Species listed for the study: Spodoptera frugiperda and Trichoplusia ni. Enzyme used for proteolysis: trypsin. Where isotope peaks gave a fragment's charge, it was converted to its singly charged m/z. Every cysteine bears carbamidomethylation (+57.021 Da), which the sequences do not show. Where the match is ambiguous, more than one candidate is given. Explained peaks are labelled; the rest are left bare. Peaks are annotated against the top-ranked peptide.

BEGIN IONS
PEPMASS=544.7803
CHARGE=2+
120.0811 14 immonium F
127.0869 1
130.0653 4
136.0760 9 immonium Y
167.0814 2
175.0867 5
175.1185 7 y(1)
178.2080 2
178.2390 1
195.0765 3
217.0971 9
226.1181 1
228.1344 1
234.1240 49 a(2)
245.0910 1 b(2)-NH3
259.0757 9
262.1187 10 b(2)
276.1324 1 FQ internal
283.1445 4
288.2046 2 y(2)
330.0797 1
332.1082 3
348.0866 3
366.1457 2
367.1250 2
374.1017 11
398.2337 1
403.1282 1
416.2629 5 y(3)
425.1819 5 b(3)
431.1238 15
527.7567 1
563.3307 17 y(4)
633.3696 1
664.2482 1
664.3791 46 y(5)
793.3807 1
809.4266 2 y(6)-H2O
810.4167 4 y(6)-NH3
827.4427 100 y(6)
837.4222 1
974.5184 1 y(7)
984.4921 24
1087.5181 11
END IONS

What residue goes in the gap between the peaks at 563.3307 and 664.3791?
The gap equals 101.0484 and corresponds to threonine (T), which has a residue mass of 101.0477.

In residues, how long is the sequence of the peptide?
8 amino acid residues.

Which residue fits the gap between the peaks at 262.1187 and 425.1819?
The match is tyrosine (Y): gap 163.0632, residue mass 163.0633.

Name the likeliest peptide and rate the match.
* NFYTFQIR, 99%